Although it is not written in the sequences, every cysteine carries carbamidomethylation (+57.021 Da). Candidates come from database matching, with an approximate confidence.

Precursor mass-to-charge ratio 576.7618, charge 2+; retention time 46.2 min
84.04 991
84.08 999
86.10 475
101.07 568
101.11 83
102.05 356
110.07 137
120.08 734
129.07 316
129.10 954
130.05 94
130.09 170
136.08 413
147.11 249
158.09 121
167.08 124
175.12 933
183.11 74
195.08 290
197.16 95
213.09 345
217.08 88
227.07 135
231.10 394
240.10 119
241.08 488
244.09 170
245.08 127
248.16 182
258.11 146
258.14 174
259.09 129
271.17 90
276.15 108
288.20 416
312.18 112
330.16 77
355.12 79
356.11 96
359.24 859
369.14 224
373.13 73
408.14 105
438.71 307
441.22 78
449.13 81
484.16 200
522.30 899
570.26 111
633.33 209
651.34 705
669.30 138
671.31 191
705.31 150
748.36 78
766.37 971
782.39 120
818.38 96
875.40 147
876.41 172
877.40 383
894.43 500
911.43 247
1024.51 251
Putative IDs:
#1 EEQDEYAIR	99%
Chemical formula: C48H73N13O20; Matched intensity: 63%; Protein: acetyl-CoA C-acetyltransferase (MEDL_23607, A0A8S3RLH2); Taxon: Mytilus edulis; Stretches of unproven order: none
Explained peaks:
  175.12 y1
  288.20 y2
  359.24 y3
  522.30 y4
  651.34 y5
  766.37 y6
  894.43 y7
  259.09 b2
  158.09 y1-NH3
  271.17 y2-NH3
  633.33 y5-H2O
  748.36 y6-H2O
  876.41 y7-H2O
  877.40 y7-NH3
  438.71 y7-H2O^2
  241.08 b2-H2O
  369.14 b3-H2O
  484.16 b4-H2O
  102.05 a1
  231.10 a2
  217.08 int. DE-CO
  227.07 int. DE-H2O
  240.10 int. EQ-H2O
  244.09 int. QD
  245.08 int. DE
  258.11 int. EQ
  355.12 int. EQD-H2O
  373.13 int. EQD
  408.14 int. DEY
  84.04 Imm-E-H2O
  86.10 Imm-L/I
  101.07 Imm-Q
  136.08 Imm-Y

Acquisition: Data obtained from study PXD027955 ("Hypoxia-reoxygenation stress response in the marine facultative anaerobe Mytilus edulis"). The sample under study is from Mytilus edulis. The study tests how isolated mitochondria of the blue mussel respond to acute hypoxia-reoxygenation stress (10 min anoxia then 15 min reoxygenation) compared with normoxic controls. Enriched mitochondrial phosphoproteins were analysed by label-free LC-MS/MS in five biological replicates per condition. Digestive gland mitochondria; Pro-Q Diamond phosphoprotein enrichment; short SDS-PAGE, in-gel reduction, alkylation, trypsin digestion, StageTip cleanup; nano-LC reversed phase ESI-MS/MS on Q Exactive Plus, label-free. Recorded for this sample: material: digestive gland mitochondria; extract: phosphoprotein enrichment; treatment: hypoxia-reoxygenation (10 min anoxia, 15 min reoxygenation). Digestion was done with trypsin.